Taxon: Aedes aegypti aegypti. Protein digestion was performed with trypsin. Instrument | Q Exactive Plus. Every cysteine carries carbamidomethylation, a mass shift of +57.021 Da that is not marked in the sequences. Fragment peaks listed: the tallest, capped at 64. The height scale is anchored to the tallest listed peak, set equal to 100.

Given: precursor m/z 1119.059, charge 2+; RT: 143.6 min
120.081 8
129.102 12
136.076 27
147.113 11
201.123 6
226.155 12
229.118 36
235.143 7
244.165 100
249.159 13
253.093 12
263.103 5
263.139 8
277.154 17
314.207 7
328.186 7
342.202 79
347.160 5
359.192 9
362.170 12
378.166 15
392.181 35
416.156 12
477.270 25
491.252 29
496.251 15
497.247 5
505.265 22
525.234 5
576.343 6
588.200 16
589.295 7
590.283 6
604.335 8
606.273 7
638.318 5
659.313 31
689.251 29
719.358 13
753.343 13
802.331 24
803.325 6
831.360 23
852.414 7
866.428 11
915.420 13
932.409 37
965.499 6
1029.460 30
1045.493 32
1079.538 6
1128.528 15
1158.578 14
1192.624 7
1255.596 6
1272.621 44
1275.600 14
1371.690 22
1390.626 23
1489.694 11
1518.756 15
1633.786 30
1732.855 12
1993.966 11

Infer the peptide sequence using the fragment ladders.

Converting the precursor at m/z 1119.059 (2+) to neutral mass gives 2236.103 Da.

y series, C-terminal end first, starting from the mass of water plus a proton (19.018):
y1 147.113: +128.095 = K
y2 244.165: +97.052 = P
y3 359.192: +115.027 = D
y4 496.251: +137.059 = H
y5 659.313: +163.062 = Y
y7 831.360: +172.047 = a gap that fits D + G (order open)
y8 932.409: +101.049 = T
y9 1045.493: +113.084 = L/I
y10 1158.578: +113.085 = L/I
y11 1272.621: +114.043 = N
y12 1371.690: +99.069 = V
y13 1518.756: +147.066 = F
y14 1633.786: +115.030 = D
y15 1732.855: +99.069 = V
Step from the final y ion to the whole peptide (MH+): 504.26 = an unassigned stretch

Reading the b ions from the N-terminus, with a proton (1.007) as the start:
b2 229.118: +228.111 = a gap that fits D + L/I, or E + V, or M + P (order open)
b3 342.202: +113.084 = L/I
b4 505.265: +163.063 = Y
b5 604.335: +99.070 = V
b6 719.358: +115.023 = D
b7 866.428: +147.070 = F
b8 965.499: +99.071 = V
b9 1079.538: +114.039 = N
b10 1192.624: +113.086 = L/I
b ion 1993.966: +801.342 = an unassigned stretch
Delta mass, final b ion to full peptide (MH+ minus water): 225.13 = a gap that fits K + P (order open)

That gives <228.111>LYVDFVNLLT<172.047>YHDPK; these steps do not settle the rest. Any L could be I.

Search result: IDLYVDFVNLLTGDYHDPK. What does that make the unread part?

ID weighs 228.111, for the gap of 228.111.
GD weighs 172.048, for the gap of 172.047.
Calculated mass 2236.105 Da; observed 2236.103 Da.

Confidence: firm, 99%
Annotation: 120.08 -> immonium F | 129.10 -> y1-H2O | 136.08 -> immonium Y | 147.11 -> y1 | 201.12 -> a2 | 226.16 -> y2-H2O | 229.12 -> b2 | 235.14 -> internal-YV-CO | 244.17 -> y2 | 249.16 -> internal-LY-CO | 253.09 -> internal-HD | 263.10 -> internal-DF | 263.14 -> internal-YV | 277.15 -> internal-LY | 314.21 -> a3 | 342.20 -> b3 | 359.19 -> y3 | 362.17 -> internal-VDF | 378.17 -> internal-YVD | 392.18 -> internal-DLY | 416.16 -> internal-DYH | 477.27 -> a4 | 491.25 -> internal-DLYV | 496.25 -> y4 | 505.27 -> b4 | 525.23 -> internal-YVDF | 604.34 -> b5 | 659.31 -> y5 | 719.36 -> b6 | 831.36 -> y7 | 866.43 -> b7 | 932.41 -> y8 | 965.50 -> b8 | 1045.49 -> y9 | 1079.54 -> b9 | 1158.58 -> y10 | 1192.62 -> b10 | 1255.60 -> y11-NH3 | 1272.62 -> y11 | 1371.69 -> y12 | 1518.76 -> y13 | 1633.79 -> y14 | 1732.86 -> y15 | 1993.97 -> b17